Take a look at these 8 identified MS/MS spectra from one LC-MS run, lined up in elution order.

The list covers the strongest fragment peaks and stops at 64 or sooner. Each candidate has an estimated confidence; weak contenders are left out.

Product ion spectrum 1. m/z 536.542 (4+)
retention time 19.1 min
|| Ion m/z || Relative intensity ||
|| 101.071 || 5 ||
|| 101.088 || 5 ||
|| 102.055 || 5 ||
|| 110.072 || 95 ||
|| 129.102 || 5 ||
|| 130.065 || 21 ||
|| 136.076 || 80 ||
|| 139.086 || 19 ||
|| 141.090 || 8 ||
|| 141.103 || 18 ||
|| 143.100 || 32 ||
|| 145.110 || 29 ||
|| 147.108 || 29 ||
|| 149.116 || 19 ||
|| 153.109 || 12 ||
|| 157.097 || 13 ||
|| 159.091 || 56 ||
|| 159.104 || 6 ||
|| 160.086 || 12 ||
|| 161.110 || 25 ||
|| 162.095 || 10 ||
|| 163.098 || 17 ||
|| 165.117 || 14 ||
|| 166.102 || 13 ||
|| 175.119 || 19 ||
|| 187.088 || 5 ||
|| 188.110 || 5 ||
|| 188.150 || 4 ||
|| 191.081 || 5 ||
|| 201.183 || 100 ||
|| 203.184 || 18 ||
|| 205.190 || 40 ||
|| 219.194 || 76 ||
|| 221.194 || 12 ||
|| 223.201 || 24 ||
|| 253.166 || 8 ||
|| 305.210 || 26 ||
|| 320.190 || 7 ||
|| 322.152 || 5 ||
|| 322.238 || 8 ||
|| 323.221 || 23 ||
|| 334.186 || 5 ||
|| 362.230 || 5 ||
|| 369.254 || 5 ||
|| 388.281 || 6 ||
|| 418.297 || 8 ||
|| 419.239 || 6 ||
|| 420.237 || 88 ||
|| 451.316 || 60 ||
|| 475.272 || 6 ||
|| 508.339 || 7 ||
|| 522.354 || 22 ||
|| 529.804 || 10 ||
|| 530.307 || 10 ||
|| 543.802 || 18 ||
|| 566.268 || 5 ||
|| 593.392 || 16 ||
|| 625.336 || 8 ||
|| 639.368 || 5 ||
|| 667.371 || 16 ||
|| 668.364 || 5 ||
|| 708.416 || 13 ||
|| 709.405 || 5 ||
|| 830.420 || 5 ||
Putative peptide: (+304.21)-DIRPYHYWDAAK(+304.21) [secure]
Calculated mass: 2142.1472 Da; Intensity explained: 40%; Observed mass: 2142.139 Da; Stretches of unproven order: I2-Y5
Marked peaks: 451.316 y1 +K(+304.21); 522.354 y2 +A; 593.392 y3 +A; 708.416 y4 +D; 420.237 b1 +(+304.21)-D; 475.272 b5++; 543.802 b6++ +H; 625.336 b7++ +Y; 253.166 y2-NH3++; 530.307 internal-IRPY; 110.072 immonium H; 136.076 immonium Y; 159.091 immonium W; 305.210 whole tag

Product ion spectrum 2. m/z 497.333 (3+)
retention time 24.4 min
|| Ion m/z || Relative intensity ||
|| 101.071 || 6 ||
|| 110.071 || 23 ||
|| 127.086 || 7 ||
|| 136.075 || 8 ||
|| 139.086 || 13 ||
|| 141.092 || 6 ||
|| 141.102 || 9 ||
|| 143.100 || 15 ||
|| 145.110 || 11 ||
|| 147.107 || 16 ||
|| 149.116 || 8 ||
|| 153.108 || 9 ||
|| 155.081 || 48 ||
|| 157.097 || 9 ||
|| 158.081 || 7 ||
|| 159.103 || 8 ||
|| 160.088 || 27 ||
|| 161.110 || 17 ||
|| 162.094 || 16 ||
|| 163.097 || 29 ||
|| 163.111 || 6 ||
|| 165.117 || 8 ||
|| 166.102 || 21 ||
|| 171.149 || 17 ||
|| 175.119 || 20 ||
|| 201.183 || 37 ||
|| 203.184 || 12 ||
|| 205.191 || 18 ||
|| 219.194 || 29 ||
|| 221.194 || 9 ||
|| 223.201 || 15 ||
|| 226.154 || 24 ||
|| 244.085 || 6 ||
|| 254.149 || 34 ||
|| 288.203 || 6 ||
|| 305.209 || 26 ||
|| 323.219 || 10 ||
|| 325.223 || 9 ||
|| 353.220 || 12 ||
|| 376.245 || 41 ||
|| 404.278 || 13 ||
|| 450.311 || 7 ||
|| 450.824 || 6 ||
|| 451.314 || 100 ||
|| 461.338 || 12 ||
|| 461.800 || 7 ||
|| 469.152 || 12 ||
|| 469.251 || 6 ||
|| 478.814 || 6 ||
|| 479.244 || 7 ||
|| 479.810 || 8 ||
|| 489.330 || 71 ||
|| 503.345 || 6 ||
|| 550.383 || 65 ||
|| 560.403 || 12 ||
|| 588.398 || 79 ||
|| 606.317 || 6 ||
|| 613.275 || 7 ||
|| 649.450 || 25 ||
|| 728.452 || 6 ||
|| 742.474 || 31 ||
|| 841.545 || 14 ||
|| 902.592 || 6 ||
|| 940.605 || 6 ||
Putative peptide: (+304.21)-ALVPGVVVK(+304.21) [secure]
Calculated mass: 1488.9853 Da; Intensity explained: 45%; Observed mass: 1488.977 Da; Stretches of unproven order: P4-G5
Marked peaks: 451.314 y1 +K(+304.21); 550.383 y2 +V; 649.450 y3 +V; 902.592 y6 +PGV; 376.245 b1 +(+304.21)-A; 489.330 b2 +L; 588.398 b3 +V; 742.474 b5 +PG; 841.545 b6 +V; 940.605 b7 +V; 461.338 a2; 560.403 a3; 254.149 internal-VPG; 305.209 whole tag

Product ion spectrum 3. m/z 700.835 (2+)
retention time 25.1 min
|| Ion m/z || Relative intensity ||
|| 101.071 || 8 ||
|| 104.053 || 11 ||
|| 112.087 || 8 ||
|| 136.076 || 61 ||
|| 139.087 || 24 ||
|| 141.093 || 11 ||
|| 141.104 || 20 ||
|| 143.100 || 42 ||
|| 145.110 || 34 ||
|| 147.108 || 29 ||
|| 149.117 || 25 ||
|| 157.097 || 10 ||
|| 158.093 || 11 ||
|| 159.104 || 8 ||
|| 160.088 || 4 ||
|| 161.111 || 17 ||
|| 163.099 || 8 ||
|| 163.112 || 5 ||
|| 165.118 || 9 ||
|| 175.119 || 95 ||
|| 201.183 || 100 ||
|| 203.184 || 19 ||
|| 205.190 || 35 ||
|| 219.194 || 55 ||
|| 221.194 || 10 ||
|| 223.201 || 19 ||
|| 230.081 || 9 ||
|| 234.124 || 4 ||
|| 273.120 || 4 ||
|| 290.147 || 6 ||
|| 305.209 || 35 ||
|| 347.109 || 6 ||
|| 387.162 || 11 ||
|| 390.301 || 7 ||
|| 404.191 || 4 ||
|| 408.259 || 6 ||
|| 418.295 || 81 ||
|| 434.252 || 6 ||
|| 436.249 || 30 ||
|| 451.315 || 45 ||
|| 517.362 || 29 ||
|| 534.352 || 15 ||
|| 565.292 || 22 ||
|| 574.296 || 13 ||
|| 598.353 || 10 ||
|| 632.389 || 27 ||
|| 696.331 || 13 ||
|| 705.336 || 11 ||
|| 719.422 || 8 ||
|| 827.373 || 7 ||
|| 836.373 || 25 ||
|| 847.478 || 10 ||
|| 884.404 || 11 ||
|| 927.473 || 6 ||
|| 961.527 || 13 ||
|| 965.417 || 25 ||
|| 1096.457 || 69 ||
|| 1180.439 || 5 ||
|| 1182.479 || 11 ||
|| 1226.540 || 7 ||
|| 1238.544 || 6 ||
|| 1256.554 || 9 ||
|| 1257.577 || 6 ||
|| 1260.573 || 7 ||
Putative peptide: (+304.21)-MEMMGLNDR [secure]
Calculated mass: 1399.6565 Da; Intensity explained: 25%; Observed mass: 1399.655 Da; Stretches of unproven order: none
Marked peaks: 175.119 y1 +R; 290.147 y2 +D; 404.191 y3 +N; 574.296 y5 +GL; 705.336 y6 +M; 836.373 y7 +M; 965.417 y8 +E; 436.249 b1 +(+304.21)-M; 565.292 b2 +E; 696.331 b3 +M; 827.373 b4 +M; 884.404 b5 +G; 1226.540 b8 +LND; 158.093 y1-NH3; 273.120 y2-NH3; 387.162 y3-NH3; 408.259 a1; 104.053 immonium M; 112.087 immonium R-NH3

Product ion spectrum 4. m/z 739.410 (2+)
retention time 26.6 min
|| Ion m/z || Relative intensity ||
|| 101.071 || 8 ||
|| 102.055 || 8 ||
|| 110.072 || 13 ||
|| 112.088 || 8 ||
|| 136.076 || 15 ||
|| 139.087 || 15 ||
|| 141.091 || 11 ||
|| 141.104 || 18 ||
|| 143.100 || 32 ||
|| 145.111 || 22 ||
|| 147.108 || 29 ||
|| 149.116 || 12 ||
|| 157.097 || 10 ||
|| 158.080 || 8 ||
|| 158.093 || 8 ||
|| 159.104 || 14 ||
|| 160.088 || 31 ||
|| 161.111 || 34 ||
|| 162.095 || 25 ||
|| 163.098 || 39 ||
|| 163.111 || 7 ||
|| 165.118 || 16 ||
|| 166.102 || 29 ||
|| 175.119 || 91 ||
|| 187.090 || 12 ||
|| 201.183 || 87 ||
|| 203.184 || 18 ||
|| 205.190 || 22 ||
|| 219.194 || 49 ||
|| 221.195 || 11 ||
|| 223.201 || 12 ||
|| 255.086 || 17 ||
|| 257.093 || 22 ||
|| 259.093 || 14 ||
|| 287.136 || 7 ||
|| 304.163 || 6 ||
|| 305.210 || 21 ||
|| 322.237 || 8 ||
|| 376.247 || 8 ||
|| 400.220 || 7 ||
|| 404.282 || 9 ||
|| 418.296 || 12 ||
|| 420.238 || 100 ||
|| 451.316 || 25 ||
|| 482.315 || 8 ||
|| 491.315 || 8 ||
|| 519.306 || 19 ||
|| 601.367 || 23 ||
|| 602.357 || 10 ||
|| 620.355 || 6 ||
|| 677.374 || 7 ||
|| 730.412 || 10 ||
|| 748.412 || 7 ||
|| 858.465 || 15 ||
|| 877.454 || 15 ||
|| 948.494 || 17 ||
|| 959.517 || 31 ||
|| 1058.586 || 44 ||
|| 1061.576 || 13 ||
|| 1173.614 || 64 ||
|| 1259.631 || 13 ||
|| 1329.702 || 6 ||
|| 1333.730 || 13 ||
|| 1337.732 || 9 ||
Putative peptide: (+304.21)-DVTGAEALLER [secure]
Calculated mass: 1476.8091 Da; Intensity explained: 36%; Observed mass: 1476.805 Da; Stretches of unproven order: none
Marked peaks: 175.119 y1 +R; 304.163 y2 +E; 601.367 y5 +ALL; 730.412 y6 +E; 858.465 y8 +GA; 959.517 y9 +T; 1058.586 y10 +V; 420.238 b1 +(+304.21)-D; 519.306 b2 +V; 620.355 b3 +T; 677.374 b4 +G; 748.412 b5 +A; 877.454 b6 +E; 948.494 b7 +A; 1061.576 b8 +L; 158.093 y1-NH3; 287.136 y2-NH3; 400.220 y3-NH3; 491.315 a2; 102.055 immonium E; 112.088 immonium R-NH3; 305.210 whole tag

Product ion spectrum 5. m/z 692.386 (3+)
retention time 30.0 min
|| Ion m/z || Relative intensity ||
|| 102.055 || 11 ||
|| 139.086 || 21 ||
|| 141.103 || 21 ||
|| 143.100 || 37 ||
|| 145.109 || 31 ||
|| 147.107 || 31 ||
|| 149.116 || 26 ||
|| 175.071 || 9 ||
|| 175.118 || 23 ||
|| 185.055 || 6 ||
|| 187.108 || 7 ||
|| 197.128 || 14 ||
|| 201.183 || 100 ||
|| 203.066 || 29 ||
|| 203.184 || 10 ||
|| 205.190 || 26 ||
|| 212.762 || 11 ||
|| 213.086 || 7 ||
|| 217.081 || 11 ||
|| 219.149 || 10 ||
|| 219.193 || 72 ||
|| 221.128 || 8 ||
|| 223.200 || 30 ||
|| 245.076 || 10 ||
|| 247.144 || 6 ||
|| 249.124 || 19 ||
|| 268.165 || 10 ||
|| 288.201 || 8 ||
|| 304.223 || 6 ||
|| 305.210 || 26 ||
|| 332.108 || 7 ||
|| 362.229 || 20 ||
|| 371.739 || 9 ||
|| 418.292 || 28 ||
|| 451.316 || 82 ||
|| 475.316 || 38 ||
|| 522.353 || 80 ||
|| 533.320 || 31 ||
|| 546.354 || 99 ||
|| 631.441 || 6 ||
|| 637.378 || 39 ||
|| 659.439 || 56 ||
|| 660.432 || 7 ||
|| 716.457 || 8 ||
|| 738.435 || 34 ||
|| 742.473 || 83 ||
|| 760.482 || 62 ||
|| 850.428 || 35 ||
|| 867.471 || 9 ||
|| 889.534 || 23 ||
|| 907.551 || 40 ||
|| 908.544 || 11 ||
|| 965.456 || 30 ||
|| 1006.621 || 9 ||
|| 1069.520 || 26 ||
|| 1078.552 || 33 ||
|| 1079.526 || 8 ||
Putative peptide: (+304.21)-GLAITFVSDETDAK(+304.21) [secure]
Calculated mass: 2074.1408 Da; Intensity explained: 58%; Observed mass: 2074.136 Da; Stretches of unproven order: S8-D9
Marked peaks: 451.316 y1 +K(+304.21); 522.353 y2 +A; 637.378 y3 +D; 738.435 y4 +T; 867.471 y5 +E; 1069.520 y7 +SD; 362.229 b1 +(+304.21)-G; 475.316 b2 +L; 546.354 b3 +A; 659.439 b4 +I; 760.482 b5 +T; 907.551 b6 +F; 1006.621 b7 +V; 965.456 y6-NH3; 742.473 b5-H2O; 889.534 b6-H2O; 631.441 a4; 175.071 internal-SD-CO; 185.055 internal-SD-H2O; 187.108 internal-VS; 203.066 internal-SD; 217.081 internal-TD; 219.149 internal-FV-CO; 221.128 internal-TF-CO; 245.076 internal-DE; 247.144 internal-FV; 249.124 internal-TF; 332.108 internal-SDE; 102.055 immonium E; 305.210 whole tag

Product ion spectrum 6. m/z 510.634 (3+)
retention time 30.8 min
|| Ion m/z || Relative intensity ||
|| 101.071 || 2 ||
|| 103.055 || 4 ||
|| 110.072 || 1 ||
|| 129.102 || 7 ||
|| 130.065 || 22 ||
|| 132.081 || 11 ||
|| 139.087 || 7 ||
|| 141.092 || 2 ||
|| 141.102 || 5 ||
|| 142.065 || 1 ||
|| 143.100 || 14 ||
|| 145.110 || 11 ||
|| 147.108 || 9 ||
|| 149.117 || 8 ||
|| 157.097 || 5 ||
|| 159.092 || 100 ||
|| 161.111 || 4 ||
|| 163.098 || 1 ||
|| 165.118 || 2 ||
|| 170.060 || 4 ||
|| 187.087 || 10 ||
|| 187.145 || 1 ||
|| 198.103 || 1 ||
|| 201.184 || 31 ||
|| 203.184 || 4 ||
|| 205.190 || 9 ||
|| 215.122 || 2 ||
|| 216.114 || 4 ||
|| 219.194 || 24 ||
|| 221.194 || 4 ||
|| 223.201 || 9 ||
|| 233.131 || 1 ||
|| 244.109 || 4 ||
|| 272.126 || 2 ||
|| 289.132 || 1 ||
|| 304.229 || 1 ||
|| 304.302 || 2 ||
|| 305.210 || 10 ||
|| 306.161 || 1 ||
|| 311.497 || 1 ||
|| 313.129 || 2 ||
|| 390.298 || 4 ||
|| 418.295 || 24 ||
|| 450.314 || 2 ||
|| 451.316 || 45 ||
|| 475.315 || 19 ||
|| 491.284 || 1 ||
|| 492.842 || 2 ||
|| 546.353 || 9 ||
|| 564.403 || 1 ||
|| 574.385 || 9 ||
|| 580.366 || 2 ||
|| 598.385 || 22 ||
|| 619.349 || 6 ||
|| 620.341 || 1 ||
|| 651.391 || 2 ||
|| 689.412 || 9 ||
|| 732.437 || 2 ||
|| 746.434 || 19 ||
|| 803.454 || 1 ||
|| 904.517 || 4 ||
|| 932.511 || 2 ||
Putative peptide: (+304.21)-LGVDGWFK(+304.21) [secure]
Calculated mass: 1528.8863 Da; Intensity explained: 54%; Observed mass: 1528.880 Da; Stretches of unproven order: none
Marked peaks: 451.316 y1 +K(+304.21); 598.385 y2 +F; 418.295 b1 +(+304.21)-L; 475.315 b2 +G; 574.385 b3 +V; 689.412 b4 +D; 746.434 b5 +G; 932.511 b6 +W; 390.298 a1; 904.517 a6; 129.102 internal-GV-CO; 157.097 internal-GV; 216.114 internal-GW-CO; 244.109 internal-GW; 272.126 internal-GVD; 159.092 immonium W; 305.210 whole tag

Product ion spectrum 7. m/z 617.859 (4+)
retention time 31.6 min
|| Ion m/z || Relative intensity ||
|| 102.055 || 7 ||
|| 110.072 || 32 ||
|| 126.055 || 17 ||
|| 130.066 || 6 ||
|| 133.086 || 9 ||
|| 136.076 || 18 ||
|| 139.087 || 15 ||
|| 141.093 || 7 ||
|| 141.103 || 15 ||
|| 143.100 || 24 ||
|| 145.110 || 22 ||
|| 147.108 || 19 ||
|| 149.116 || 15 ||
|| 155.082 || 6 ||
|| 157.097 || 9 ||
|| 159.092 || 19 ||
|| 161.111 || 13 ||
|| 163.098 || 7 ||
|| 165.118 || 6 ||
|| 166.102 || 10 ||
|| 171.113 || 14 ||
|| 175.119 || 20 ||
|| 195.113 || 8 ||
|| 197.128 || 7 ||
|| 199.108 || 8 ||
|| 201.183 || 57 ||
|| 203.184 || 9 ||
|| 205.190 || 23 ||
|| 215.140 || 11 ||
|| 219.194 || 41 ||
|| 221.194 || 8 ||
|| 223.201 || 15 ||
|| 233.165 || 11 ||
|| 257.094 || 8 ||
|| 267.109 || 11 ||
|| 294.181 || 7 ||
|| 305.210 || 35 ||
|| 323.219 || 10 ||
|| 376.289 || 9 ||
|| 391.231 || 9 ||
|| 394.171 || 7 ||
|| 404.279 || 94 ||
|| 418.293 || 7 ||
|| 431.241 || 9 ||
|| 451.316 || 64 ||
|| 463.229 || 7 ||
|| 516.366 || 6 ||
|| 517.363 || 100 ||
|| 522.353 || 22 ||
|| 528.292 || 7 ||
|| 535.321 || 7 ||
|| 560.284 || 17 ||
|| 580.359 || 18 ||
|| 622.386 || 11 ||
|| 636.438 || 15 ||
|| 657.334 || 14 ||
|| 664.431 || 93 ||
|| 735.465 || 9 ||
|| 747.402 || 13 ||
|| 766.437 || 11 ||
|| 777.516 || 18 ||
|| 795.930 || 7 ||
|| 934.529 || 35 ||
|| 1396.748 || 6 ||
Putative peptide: (+304.21)-VIFITPPPVHEPAWEK(+304.21) [secure]
Calculated mass: 2467.4089 Da; Intensity explained: 59%; Observed mass: 2467.407 Da; Stretches of unproven order: P8-E11, P12-A13
Marked peaks: 451.316 y1 +K(+304.21); 580.359 y2 +E; 766.437 y3 +W; 934.529 y5 +PA; 1396.748 y9; 747.402 y10++ +P; 795.930 y11++ +P; 404.279 b1 +(+304.21)-V; 517.363 b2 +I; 664.431 b3 +F; 777.516 b4 +I; 376.289 a1; 636.438 a3; 171.113 internal-TP-CO; 195.113 internal-PP; 197.128 internal-PV; 199.108 internal-TP; 215.140 internal-IT; 267.109 internal-HE; 294.181 internal-PPV; 391.231 internal-PPPV; 431.241 internal-PPVH; 463.229 internal-PVHE; 528.292 internal-PPPVH; 560.284 internal-PPVHE; 657.334 internal-PPPVHE; 102.055 immonium E; 110.072 immonium H; 159.092 immonium W; 305.210 whole tag

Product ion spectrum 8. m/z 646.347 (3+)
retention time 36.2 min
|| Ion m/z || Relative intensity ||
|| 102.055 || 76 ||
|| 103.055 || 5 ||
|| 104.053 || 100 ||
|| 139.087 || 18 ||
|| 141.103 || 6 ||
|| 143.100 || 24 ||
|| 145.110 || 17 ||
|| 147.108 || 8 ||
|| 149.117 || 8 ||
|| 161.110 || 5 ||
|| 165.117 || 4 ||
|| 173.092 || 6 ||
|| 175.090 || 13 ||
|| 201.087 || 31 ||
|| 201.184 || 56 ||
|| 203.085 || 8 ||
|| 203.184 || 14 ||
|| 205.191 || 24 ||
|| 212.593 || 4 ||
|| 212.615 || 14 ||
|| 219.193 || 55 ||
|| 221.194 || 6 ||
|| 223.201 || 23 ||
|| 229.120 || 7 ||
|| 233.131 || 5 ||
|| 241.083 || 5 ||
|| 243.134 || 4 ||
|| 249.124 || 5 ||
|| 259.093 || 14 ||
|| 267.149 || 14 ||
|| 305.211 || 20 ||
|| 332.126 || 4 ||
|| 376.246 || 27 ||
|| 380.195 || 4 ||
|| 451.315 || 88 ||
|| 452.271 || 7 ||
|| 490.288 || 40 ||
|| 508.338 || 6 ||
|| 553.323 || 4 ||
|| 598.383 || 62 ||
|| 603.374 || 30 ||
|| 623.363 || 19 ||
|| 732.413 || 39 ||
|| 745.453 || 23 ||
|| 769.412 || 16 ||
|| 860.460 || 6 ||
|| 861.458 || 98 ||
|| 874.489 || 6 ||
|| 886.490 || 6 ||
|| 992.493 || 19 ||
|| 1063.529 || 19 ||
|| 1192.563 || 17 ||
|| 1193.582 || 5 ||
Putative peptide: (+304.21)-ANLEEMAEFFK(+304.21) [secure]
Calculated mass: 1936.0226 Da; Intensity explained: 64%; Observed mass: 1936.019 Da; Stretches of unproven order: none
Marked peaks: 451.315 y1 +K(+304.21); 598.383 y2 +F; 745.453 y3 +F; 874.489 y4 +E; 376.246 b1 +(+304.21)-A; 490.288 b2 +N; 603.374 b3 +L; 732.413 b4 +E; 861.458 b5 +E; 992.493 b6 +M; 1063.529 b7 +A; 1192.563 b8 +E; 173.092 internal-AE-CO; 175.090 internal-MA-CO; 201.087 internal-AE; 203.085 internal-MA; 243.134 internal-LE; 332.126 internal-EMA; 102.055 immonium E; 104.053 immonium M; 305.211 whole tag

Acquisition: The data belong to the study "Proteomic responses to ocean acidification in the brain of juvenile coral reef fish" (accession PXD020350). The sample derives from Acanthochromis polyacanthus. Enzyme used for proteolysis: trypsin. The instrument used was Q Exactive HF.